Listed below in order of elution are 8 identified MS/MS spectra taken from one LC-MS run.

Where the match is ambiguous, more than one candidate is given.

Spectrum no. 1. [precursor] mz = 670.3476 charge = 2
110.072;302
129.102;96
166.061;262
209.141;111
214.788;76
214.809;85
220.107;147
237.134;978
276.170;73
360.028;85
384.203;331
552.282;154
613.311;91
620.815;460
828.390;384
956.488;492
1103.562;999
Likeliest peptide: VHFKNTHETAR
Probability: 99%
Theoretical neutral mass: 1338.6793 Da
Intensity explained: 85%
Backbone bonds with an ion: 5 of 10
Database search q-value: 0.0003
Peak identities: imm H 110.072 | a2 209.141 | b2 237.134 | internal FK 276.170 | b3 384.203 | y9++ 552.282 | y5 613.311 | y10++ 620.815 | y7 828.390 | y8 956.488 | y9 1103.562

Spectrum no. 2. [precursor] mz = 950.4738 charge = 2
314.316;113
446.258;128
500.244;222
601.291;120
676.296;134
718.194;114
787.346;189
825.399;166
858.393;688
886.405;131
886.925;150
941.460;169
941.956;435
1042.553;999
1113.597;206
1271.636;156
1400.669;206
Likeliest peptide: KNAADESAAPAANKDEVAK
Probability: 90%
Theoretical neutral mass: 1898.9334 Da
Intensity explained: 74%
Backbone bonds with an ion: 5 of 18
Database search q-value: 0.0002
Peak identities: y4 446.258 | b5 500.244 | b8 787.346 | b9 858.393 | precursor-H2O++ 941.460 | precursor-NH3++ 941.956 | y10 1042.553 | y11 1113.597 | y13 1271.636

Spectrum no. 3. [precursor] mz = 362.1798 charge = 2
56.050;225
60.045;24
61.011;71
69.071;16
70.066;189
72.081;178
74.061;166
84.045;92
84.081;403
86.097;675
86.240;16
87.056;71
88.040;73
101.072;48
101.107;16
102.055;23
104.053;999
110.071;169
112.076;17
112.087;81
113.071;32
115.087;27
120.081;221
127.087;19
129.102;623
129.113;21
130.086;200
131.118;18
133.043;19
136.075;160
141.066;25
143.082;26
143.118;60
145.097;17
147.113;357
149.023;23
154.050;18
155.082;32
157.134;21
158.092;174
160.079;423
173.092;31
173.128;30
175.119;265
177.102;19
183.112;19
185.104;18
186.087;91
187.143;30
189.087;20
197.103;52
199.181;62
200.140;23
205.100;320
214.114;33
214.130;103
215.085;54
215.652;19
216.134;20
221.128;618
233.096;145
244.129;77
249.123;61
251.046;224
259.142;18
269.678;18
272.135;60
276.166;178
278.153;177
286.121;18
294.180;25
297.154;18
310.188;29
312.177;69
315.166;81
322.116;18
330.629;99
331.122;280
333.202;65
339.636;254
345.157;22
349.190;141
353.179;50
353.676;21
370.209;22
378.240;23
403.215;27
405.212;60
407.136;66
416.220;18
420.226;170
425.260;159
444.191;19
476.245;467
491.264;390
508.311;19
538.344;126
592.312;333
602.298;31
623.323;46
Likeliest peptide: MTAAAMK
Probability: 99%
Theoretical neutral mass: 722.3455 Da
Intensity explained: 39%
Backbone bonds with an ion: 6 of 6
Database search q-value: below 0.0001
Peak identities: imm T 74.061 | imm K-NH3 84.081 | imm K 101.107 | imm M 104.053 | y1-H2O 129.102 | y1-NH3 130.086 | y1 147.113 | a2 205.100 | b2-H2O 215.085 | b2 233.096 | internal TAA 244.129 | y2 278.153 | b3-H2O 286.121 | internal TAAA 315.166 | internal AAAM 345.157 | y3 349.190 | y4 420.226 | y5 491.264 | y6 592.312

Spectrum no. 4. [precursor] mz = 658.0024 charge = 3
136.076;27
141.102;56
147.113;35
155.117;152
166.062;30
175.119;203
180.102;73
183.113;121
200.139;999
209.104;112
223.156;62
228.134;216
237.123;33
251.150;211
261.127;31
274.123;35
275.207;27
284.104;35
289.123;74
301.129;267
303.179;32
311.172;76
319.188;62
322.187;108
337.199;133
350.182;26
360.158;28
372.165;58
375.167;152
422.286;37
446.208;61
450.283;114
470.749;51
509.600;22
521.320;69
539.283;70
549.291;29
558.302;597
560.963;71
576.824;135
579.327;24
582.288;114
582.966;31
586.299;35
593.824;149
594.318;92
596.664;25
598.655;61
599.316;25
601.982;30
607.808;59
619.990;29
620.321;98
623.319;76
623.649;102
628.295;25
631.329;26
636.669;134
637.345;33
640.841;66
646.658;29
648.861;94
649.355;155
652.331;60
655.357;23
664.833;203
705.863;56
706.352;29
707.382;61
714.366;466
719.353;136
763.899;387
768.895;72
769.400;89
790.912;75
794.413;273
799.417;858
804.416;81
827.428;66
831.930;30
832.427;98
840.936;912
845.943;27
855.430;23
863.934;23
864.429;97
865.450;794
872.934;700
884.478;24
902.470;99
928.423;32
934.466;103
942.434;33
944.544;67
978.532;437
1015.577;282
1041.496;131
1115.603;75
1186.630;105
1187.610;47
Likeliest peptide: NIM(ox)AVVNHHREHLTER
Probability: 99%
Theoretical neutral mass: 1970.9857 Da
Intensity explained: 47%
Backbone bonds with an ion: 11 of 15
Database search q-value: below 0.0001
Peak identities: y1 175.119 | a2 200.139 | b2 228.134 | b3-CH4SO 311.172 | b3 375.167 | b4 446.208 | y7++ 470.749 | y8++ 539.283 | y14+++ 582.288 | b10-NH3++ 586.299 | y9++ 607.808 | y15+++ 619.990 | precursor-CH4SO+++ 636.669 | y5-H2O 637.345 | precursor-NH3+++ 652.331 | y5 655.357 | y10++ 664.833 | y11-NH3++ 705.863 | y11++ 714.366 | b12-NH3++ 719.353 | y12++ 763.899 | y13-NH3++ 790.912 | y13++ 799.417 | y14-CH4SO++ 840.936 | y14-H2O++ 863.934 | y14-NH3++ 864.429 | y14++ 872.934
Further peaks fit a co-eluting peptide: KAHLASQYLQR (2+, m/z 657.87): y2 303.179 | b3 337.199 | b4 450.283 | b5 521.320 | y4 579.327 | y5 707.382 | y6 794.413 | y7 865.450 | y8 978.532 | y10 1186.630

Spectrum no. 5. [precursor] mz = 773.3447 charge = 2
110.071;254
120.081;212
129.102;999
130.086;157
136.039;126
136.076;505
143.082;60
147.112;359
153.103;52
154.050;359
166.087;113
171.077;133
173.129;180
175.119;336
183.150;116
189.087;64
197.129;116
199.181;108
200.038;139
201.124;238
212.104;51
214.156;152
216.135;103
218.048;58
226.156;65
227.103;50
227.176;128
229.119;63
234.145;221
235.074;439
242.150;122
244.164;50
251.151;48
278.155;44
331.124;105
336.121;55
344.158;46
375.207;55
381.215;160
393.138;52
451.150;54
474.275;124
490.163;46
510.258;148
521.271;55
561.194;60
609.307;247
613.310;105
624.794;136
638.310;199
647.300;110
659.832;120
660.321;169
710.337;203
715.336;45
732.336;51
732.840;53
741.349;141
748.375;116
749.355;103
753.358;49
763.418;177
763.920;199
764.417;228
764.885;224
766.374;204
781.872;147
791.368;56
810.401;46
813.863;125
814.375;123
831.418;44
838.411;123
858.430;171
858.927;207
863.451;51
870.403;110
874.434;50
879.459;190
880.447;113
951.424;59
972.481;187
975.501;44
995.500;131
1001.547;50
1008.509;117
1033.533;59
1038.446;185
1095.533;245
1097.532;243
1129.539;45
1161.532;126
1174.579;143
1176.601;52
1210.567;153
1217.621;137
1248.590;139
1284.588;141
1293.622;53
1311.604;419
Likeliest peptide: SM(ox)TDSELQQEFSK
Probability: 90%
Theoretical neutral mass: 1544.6665 Da
Intensity explained: 34%
Backbone bonds with an ion: 11 of 12
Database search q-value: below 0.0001
Peak identities: imm F 120.081 | y1-H2O 129.102 | y1-NH3 130.086 | y1 147.112 | b2-CH4SO 171.077 | y2-H2O 216.135 | y2 234.145 | b2 235.074 | b3 336.121 | y3 381.215 | b4 451.150 | y4 510.258 | y5 638.310 | y11-H2O++ 647.300 | y6-H2O 748.375 | y6-NH3 749.355 | y6 766.374 | y7 879.459 | y8 1008.509 | y9 1095.533 | y10 1210.567 | y11 1311.604

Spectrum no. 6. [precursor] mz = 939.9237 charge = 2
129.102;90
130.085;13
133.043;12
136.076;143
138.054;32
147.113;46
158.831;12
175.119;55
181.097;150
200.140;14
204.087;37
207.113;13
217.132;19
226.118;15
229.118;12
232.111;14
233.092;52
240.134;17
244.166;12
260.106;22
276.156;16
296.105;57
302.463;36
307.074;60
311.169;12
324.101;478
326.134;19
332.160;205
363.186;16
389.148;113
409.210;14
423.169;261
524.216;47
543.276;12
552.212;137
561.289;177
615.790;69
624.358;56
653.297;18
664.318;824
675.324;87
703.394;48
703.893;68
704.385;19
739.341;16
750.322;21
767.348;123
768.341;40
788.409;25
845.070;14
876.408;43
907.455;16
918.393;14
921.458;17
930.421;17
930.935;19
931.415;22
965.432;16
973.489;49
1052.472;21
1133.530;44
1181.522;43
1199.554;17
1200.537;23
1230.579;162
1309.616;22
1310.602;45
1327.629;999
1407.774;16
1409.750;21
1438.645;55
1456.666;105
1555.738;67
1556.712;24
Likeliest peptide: YC(cam)VEPPC(cam)GQLNPTSEK
Probability: 99%
Theoretical neutral mass: 1877.8288 Da
Intensity explained: 74%
Backbone bonds with an ion: 12 of 15
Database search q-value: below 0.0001
Peak identities: y1-H2O 129.102 | y1-NH3 130.085 | imm C(cam) 133.043 | imm Y 136.076 | y1 147.113 | internal VE 229.118 | internal C(cam)V-CO 232.111 | internal C(cam)V 260.106 | y2 276.156 | a2 296.105 | b2 324.101 | y3 363.186 | internal C(cam)VE 389.148 | b3 423.169 | a4 524.216 | y5-H2O 543.276 | b4 552.212 | y5 561.289 | y11++ 615.790 | y12++ 664.318 | y6 675.324 | y7 788.409 | precursor-NH3++ 931.415 | y9 973.489 | y10 1133.530 | y11 1230.579 | y12-H2O 1309.616 | y12-NH3 1310.602 | y12 1327.629 | y13-H2O 1438.645 | y13 1456.666 | y14 1555.738

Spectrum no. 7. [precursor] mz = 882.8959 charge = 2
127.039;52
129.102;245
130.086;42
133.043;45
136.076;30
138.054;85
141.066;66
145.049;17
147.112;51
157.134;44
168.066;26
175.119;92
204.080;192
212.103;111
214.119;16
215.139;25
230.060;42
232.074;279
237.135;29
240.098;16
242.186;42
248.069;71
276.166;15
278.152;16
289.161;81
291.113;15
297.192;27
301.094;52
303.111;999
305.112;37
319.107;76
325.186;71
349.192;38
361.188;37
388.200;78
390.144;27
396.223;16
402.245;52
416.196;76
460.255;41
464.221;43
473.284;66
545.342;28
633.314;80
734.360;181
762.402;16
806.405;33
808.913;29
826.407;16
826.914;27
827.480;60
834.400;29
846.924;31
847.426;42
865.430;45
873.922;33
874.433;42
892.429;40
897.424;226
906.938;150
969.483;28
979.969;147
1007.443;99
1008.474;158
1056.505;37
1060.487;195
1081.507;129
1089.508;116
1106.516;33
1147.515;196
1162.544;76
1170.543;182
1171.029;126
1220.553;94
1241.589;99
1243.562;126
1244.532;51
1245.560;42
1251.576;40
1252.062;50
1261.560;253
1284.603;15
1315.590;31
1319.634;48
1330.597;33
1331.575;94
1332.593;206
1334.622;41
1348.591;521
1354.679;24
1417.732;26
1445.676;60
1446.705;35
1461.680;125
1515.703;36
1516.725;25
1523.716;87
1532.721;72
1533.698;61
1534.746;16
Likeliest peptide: C(cam)AAISNSYYTC(cam)AINR selected as M+1
Probability: 90%
Theoretical neutral mass: 1762.7767 Da
Intensity explained: 50%
Backbone bonds with an ion: 13 of 14
Peak identities: a1 133.043 | imm Y 136.076 | y1 175.119 | a2 204.080 | b2 232.074 | y2 289.161 | b3 303.111 | a4 388.200 | y3 402.245 | b4 416.196 | y4 473.284 | y5 633.314 | y6 734.360 | y7 897.424 | y8 1060.487 | y9 1147.515 | y10-H2O 1243.562 | y10-NH3 1244.532 | y10 1261.560 | y11-H2O 1330.597 | y11-NH3 1331.575 | y11 1348.591 | y12 1461.680 | y13-NH3 1515.703 | y13 1532.721

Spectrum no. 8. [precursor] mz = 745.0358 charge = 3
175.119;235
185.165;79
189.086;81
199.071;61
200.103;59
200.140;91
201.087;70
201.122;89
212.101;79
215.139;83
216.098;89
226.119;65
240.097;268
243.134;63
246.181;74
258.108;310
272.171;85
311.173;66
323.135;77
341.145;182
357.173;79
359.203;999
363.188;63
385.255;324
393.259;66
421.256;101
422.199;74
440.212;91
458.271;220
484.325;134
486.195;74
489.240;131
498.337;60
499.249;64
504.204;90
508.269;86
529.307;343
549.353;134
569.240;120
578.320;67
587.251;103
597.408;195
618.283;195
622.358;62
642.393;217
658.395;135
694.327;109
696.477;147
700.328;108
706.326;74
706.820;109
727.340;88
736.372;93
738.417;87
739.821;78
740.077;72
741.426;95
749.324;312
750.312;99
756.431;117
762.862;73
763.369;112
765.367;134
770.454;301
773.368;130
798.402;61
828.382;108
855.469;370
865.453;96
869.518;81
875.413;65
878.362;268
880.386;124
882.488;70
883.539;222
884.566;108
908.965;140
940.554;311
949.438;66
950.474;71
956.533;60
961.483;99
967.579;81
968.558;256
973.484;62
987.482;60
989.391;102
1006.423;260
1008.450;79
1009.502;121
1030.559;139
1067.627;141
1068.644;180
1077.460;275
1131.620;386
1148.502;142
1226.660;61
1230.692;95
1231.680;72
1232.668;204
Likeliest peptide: ESAESSESDDKTDGVVLVLPR
Probability: 90%
Theoretical neutral mass: 2232.0758 Da
Intensity explained: 13%
Backbone bonds with an ion: 10 of 20
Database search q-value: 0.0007
Peak identities: y1 175.119 | a2 189.086 | b2-H2O 199.071 | y2 272.171 | y3 385.255 | y4 484.325 | y5 597.408 | y6 696.477 | y16++ 865.453 | y17++ 908.965 | y18++ 973.484 | y10 1068.644
Further peaks fit a co-eluting peptide: STAKPGLTLSQAAQEMEEANR (3+, m/z 744.70): y4 489.240 | y5 618.283 | y6 749.324 | y7 878.362 | y8 1006.423 | y9 1077.460 | y10 1148.502

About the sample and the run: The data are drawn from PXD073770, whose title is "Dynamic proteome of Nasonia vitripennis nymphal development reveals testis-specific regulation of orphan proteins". Species of origin: Nasonia vitripennis. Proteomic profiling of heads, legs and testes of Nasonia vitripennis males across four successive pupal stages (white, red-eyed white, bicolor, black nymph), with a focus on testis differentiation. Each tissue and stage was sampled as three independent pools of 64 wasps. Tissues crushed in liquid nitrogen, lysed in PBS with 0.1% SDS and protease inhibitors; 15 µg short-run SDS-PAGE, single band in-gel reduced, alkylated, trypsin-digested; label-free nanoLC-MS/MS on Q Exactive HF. Protein digestion was performed with trypsin. Instrument of acquisition: Q Exactive HF.